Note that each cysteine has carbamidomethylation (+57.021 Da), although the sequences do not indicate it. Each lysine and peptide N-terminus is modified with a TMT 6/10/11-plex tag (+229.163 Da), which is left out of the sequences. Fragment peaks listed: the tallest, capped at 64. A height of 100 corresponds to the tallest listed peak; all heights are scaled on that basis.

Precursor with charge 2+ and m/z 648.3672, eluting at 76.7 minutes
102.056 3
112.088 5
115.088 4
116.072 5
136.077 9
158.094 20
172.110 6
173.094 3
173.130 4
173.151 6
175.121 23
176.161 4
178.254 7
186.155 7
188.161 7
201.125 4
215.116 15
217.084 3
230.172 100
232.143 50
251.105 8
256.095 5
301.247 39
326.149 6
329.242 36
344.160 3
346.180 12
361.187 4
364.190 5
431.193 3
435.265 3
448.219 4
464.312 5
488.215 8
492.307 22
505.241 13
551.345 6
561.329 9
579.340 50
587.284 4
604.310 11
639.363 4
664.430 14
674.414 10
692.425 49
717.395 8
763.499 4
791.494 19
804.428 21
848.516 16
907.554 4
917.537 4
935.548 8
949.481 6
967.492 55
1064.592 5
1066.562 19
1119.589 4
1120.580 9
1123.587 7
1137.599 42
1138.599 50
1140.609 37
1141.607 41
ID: VYSLVGSEGR - 99%
Modified residues: only the fixed ones
Molecular formula: C54[13C]4H95N14[15N]O18
Monoisotopic mass: 1294.7084 Da
Error: +8.8 ppm
Cleavages seen: 9 of 9
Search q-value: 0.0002
Protein: ATP-dependent DNA helicase (Dhaf_1514, B8FP41)
Position in protein: 70-79
Measured neutral mass: 1294.720 Da
Order not fixed by the main ion series: none
Identified fragments:
- Imm-E, 102.06
- Imm-R-17, 112.09
- Imm-Y, 136.08
- y1-17, 158.09
- internal SL-28, 173.13
- y1, 175.12
- internal SL, 201.13
- y2-17, 215.12
- internal SE, 217.08
- intact tag, 230.17
- y2, 232.14
- internal YS, 251.11
- a1, 301.25
- b1, 329.24
- y3-17, 344.16
- internal YSL-18, 346.18
- y3, 361.19
- internal YSL, 364.19
- y4-17, 431.19
- y4, 448.22
- a2, 464.31
- y5-17, 488.22
- b2, 492.31
- y5, 505.24
- a3, 551.35
- b3-18, 561.33
- b3, 579.34
- y6-17, 587.28
- y6, 604.31
- p-18^2, 639.36
- a4, 664.43
- b4-18, 674.41
- b4, 692.43
- y7, 717.40
- a5, 763.50
- b5, 791.49
- y8, 804.43
- b6, 848.52
- a7, 907.55
- b7-18, 917.54
- b7, 935.55
- y9-18, 949.48
- y9, 967.49
- b8, 1064.59

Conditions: Species: Desulfitobacterium hafniense DCB-2. Experimental condition: strain: DCB-2; material: cells; extract: OFF-Gel peptide fraction; fraction: 07. Protease: trypsin. The spectra come from Orbitrap Fusion Lumos, and fragmentation was by HCD.